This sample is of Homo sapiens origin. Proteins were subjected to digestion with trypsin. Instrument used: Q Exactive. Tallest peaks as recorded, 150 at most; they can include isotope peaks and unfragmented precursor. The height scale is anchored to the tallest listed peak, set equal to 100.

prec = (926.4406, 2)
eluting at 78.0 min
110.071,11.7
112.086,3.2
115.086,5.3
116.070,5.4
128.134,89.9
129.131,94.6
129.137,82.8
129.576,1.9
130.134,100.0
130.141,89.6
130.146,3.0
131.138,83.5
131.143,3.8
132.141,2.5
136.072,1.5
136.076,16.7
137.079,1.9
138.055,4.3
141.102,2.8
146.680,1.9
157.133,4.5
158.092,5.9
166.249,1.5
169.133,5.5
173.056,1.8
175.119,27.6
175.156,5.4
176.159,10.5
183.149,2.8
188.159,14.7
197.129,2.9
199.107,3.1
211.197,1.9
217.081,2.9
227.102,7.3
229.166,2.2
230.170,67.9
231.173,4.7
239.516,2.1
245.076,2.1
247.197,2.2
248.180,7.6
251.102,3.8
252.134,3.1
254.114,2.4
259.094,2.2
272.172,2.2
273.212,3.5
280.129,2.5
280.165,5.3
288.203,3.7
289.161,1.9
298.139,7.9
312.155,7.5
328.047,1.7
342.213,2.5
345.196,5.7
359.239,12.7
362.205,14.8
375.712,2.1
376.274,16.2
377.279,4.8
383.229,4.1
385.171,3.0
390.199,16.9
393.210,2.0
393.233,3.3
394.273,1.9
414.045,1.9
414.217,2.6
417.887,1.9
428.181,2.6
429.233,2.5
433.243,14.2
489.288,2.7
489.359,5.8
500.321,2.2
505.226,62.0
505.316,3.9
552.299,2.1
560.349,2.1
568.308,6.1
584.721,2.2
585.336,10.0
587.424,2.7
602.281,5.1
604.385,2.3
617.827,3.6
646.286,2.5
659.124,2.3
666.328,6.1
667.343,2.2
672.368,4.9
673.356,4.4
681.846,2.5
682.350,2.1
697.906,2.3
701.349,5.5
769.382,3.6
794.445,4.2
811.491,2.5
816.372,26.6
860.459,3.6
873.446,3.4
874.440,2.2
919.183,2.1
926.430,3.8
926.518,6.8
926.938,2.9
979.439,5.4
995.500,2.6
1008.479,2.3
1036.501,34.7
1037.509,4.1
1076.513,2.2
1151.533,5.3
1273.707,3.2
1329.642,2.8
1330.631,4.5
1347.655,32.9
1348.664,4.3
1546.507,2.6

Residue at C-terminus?
That is arginine (R).

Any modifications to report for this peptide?
Yes, the peptide has a TMT 6/10/11-plex tag on the N-terminus and carbamidomethylation on C1.

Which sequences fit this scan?
(tmt)-C(cam)DPVDYSNSPEALR
Conf.: 99%
Alternative assignments: nothing close

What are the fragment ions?
m/z 175.119: y1
m/z 288.203: y2
m/z 359.239: y3
m/z 585.336: y5
m/z 672.368: y6
m/z 873.446: y8
m/z 1036.501: y9
m/z 1151.533: y10
m/z 1347.655: y12
m/z 390.199: b1
m/z 505.226: b2
m/z 602.281: b3
m/z 701.349: b4
m/z 816.372: b5
m/z 979.439: b6
m/z 158.092: y1-NH3
m/z 342.213: y3-NH3
m/z 568.308: y5-NH3
m/z 769.382: y7-NH3
m/z 1329.642: y12-H2O
m/z 1330.631: y12-NH3
m/z 362.205: a1
m/z 673.356: a4
m/z 169.133: internal PV-CO
m/z 197.129: internal PV
m/z 199.107: internal PE-CO
m/z 227.102: internal PE
m/z 251.102: internal YS
m/z 280.129: internal PEA-H2O
m/z 298.139: internal PEA
m/z 312.155: internal DPV
m/z 385.171: internal SPEA
m/z 112.086: imm. R-NH3
m/z 136.076: imm. Y
m/z 230.170: whole tag
m/z 128.134: reporter
m/z 129.131: reporter
m/z 129.137: reporter
m/z 130.134: reporter
m/z 130.141: reporter
m/z 130.146: reporter
m/z 131.138: reporter
m/z 131.143: reporter
m/z 132.141: reporter iso1
m/z 137.079: imm. Y iso1
m/z 231.173: whole tag iso1
m/z 1037.509: y9 iso1
m/z 1348.664: y12 iso1